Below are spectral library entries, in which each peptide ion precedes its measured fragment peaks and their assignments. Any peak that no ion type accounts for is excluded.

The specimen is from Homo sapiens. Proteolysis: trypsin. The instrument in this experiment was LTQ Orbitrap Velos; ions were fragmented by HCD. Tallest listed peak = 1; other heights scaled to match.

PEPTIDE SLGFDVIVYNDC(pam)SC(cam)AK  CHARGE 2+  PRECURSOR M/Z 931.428
120.080 [0.36] = imm(F)
129.103 [0.04] = y1-H2O
130.086 [0.04] = y1-NH3
136.075 [0.07] = imm(Y)
147.113 [0.04] = y1
173.128 [1.00] = a2
177.102 [0.18] = int. GF-CO
185.164 [0.05] = int. VI-CO
187.107 [0.12] = int. DV-CO
201.123 [0.50] = b2
205.097 [0.18] = int. GF
213.159 [0.11] = int. VI
215.102 [0.08] = int. DV
218.149 [0.08] = y2
240.133 [0.04] = b3-H2O
258.144 [0.47] = b3
262.084 [0.04] = int. C(pam)S
263.102 [0.11] = int. FD
320.123 [0.50] = int. GFD
328.186 [0.10] = int. DVI
362.169 [0.07] = int. FDV
377.217 [0.10] = a4
378.182 [0.21] = y3
393.140 [0.09] = int. YND
405.216 [0.04] = b4
419.191 [0.15] = int. GFDV
422.115 [0.05] = int. C(pam)SC(cam)
427.255 [0.04] = int. DVIV
433.207 [0.14] = int. LGFD
465.211 [0.22] = y4
492.204 [0.05] = int. VYND
502.230 [0.15] = b5-H2O
520.240 [0.19] = b5
591.314 [0.12] = a6
601.296 [0.08] = b6-H2O
619.304 [0.10] = b6
639.257 [0.35] = y5
754.283 [0.19] = y6
868.325 [0.35] = y7
1031.392 [0.38] = y8
1130.454 [0.07] = y9
1243.540 [0.32] = y10
1342.600 [0.07] = y11
1457.643 [0.05] = y12
1458.639 [0.06] = y12 13C
Est. probability: 0.90